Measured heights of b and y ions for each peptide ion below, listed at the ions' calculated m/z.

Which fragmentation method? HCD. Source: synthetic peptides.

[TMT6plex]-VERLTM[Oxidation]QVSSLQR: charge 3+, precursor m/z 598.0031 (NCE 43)
817.453[200] y7|745.416[30] b11 2+|732.385[20] y12 2+|
689.394[340] y6|688.874[50] b10 2+|645.358[100] b9 2+|
614.382[50] b3|590.326[660] y5|552.308[110] b7 2+|
503.294[230] y4|488.278[60] b6 2+|458.281[240] b2|
416.262[80] y3|414.761[80] b5 2+|364.237[30] b4 2+|
307.695[380] b3 2+|303.178[90] y2|175.119[1000] y1

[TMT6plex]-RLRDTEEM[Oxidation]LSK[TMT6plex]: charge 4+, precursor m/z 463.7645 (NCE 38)
638.829[80] b8 2+|576.392[160] y3|565.312[510] b7 2+|
500.790[140] b6 2+|463.308[1000] y2|436.269[20] b5 2+|
426.222[300] b8 3+|385.745[140] b4 2+|377.210[580] b7 3+|
376.276[510] y1|362.217[10] y4 2+|334.196[130] b6 3+|
328.232[30] b3 2+|291.182[10] b5 3+|257.499[110] b4 3+|
232.158[20] y2 2+

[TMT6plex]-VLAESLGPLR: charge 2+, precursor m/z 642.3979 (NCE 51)
955.557[60] y9|899.540[60] b7|842.473[80] y8|
771.436[30] y7|729.434[430] b5|642.393[920] y6|
555.361[80] y5|513.360[580] b3|442.323[670] b2|
385.256[120] y3|329.239[1000] b1|288.203[40] y2|
175.119[960] y1

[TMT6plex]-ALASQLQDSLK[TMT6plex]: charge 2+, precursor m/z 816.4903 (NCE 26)
1331.773[160] y10|1256.705[210] b10|1218.689[270] y9|
1147.652[310] y8|1143.621[160] b9|1060.620[110] y7|
1056.589[610] b8|941.562[150] b7|932.561[260] y6|
819.477[290] y5|813.503[240] b6|700.419[300] b5|
691.419[220] y4|666.390[20] y10 2+|576.392[1000] y3|
572.361[180] b4|489.360[200] y2|485.328[450] b3|
414.291[440] b2|376.276[670] y1|301.207[410] b1

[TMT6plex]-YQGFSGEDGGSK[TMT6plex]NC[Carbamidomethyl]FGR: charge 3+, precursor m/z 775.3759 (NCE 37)
1599.738[100] y13|1512.706[60] y12|1326.642[70] y10|
1314.580[50] b11|1227.548[40] b10|1211.615[310] y9|
1170.526[130] b9|1113.505[280] b8|1075.504[80] b16 2+|
998.478[200] b7|966.447[40] y16 2+|902.418[70] y15 2+|
869.435[170] b6|812.414[370] b5|800.373[40] y13 2+|
756.857[50] y12 2+|725.382[430] b4|663.825[40] y10 2+|
653.282[180] y5|606.311[510] y9 2+|578.314[860] b3|
549.290[60] y7 2+|539.240[220] y4|521.292[730] b2|
505.774[50] y6 2+|393.234[1000] b1|379.209[190] y3|
232.140[210] y2|175.119[620] y1

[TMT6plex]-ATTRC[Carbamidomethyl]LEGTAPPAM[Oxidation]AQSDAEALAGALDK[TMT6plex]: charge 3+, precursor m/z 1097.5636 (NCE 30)
1588.838[75] y14|1555.810[50] b13|1517.801[50] y13|
1458.207[75] b27 2+|1389.742[225] y12|1308.633[75] b24 2+|
1302.710[125] y11|1290.667[1000] b10|1280.123[225] b23 2+|
1244.604[300] b22 2+|1219.630[125] b9|1188.062[350] b21 2+|
1152.544[350] b20 2+|1116.646[150] y9|1088.022[175] b19 2+|
1061.561[275] b7|1052.504[475] b18 2+|1036.530[50] y19 2+|
1001.012[875] y18 2+|994.990[75] b17 2+|987.604[275] y8|
952.485[100] y17 2+|951.474[250] b16 2+|932.518[50] b6|
916.567[300] y7|887.445[125] b15 2+|851.926[175] b14 2+|
803.482[650] y6|778.409[150] b13 2+|732.445[725] y5|
694.364[175] b11 2+|675.424[125] y4|645.837[325] b10 2+|
610.319[50] b9 2+|604.387[175] y3|531.284[125] b7 2+|
491.303[200] y2|376.276[525] y1|301.207[50] b1

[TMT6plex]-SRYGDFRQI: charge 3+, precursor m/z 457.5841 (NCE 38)
955.484[10] b6|898.442[40] y7|808.415[20] b5|
735.378[70] y6|678.357[40] y5|563.330[350] y4|
556.296[110] b7 2+|527.775[20] y8 2+|478.245[140] b6 2+|
416.262[40] y3|404.711[1000] b5 2+|347.198[20] b4 2+|
317.202[50] b1|260.160[10] y2|237.155[120] b2 2+|
132.102[60] y1

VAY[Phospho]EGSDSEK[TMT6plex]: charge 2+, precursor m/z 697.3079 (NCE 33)
1223.503[140] y8|980.473[430] y7|851.431[1000] y6|
802.266[60] b7|794.409[320] y5|707.377[380] y4|
612.255[60] y8 2+|600.207[60] b5|592.350[520] y3|
543.185[230] b4|505.318[200] y2|414.142[860] b3|
376.276[490] y1|171.113[270] b2

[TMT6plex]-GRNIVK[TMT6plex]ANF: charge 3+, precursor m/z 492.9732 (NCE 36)
1034.620[167] y7|920.577[200] y6|807.493[533] y5|
769.488[433] b5|708.424[1000] y4|670.420[133] b4|
656.417[167] b8 2+|599.395[233] b7 2+|563.877[367] b6 2+|
557.336[167] b3|443.293[100] b2|385.248[133] b5 2+|
335.714[167] b4 2+|280.129[133] y2|279.172[467] b3 2+|
222.150[567] b2 2+|166.086[633] y1

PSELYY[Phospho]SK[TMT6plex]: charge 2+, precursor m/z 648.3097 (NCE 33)
1198.559[170] y7|1111.527[60] y6|982.485[390] y5|
869.401[1000] y4|833.312[50] b6|706.337[880] y3|
590.282[70] b5|491.746[190] y5 2+|463.308[630] y2|
435.204[390] y4 2+|427.219[400] b4|376.276[370] y1|
314.135[750] b3|185.092[260] b2

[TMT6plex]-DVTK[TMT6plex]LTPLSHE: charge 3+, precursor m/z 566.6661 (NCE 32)
707.440[860] b9 2+|683.336[10] y6|677.401[20] y10 2+|
663.924[600] b8 2+|607.381[40] b7 2+|582.288[130] y5|
558.855[1000] b6 2+|508.331[340] b5 2+|451.789[110] b4 2+|
444.266[20] b2|372.151[280] y3|345.197[50] b1|
285.119[680] y2|148.060[30] y1

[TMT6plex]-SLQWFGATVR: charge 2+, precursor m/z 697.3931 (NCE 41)
1120.599[40] b8|1077.584[100] y9|1019.551[90] b7|
964.500[110] y8|948.514[220] b6|891.493[130] b5|
836.441[170] y7|744.424[470] b4|650.362[160] y6|
558.345[1000] b3|503.294[160] y5|446.272[40] y4|
430.286[380] b2|375.235[50] y3|317.202[570] b1|
274.187[120] y2|175.119[740] y1

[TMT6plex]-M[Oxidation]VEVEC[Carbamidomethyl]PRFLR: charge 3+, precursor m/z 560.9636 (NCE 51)
977.499[20] y7|848.456[30] y6|833.428[20] b5|
704.385[20] b4|688.425[40] y5|652.843[30] y10 2+|
605.317[80] b3|603.308[20] y9 2+|538.787[60] y8 2+|
489.253[20] y7 2+|476.274[80] b2|435.271[250] y3|
424.732[170] y6 2+|377.206[160] b1|344.716[160] y5 2+|
288.203[130] y2|175.119[1000] y1

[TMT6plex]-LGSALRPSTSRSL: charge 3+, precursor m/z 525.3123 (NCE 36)
747.400[1000] y7|671.429[260] b5|650.347[190] y6|
616.341[350] y12 2+|600.351[170] b10 2+|587.831[30] y11 2+|
563.315[120] y5|558.345[800] b4|556.835[130] b9 2+|
544.315[20] y10 2+|508.796[30] y9 2+|506.311[110] b8 2+|
487.308[350] b3|462.267[90] y4|452.254[60] y8 2+|
414.269[980] b6 2+|400.276[230] b2|374.203[230] y7 2+|
343.254[110] b1|219.134[170] y2|132.102[140] y1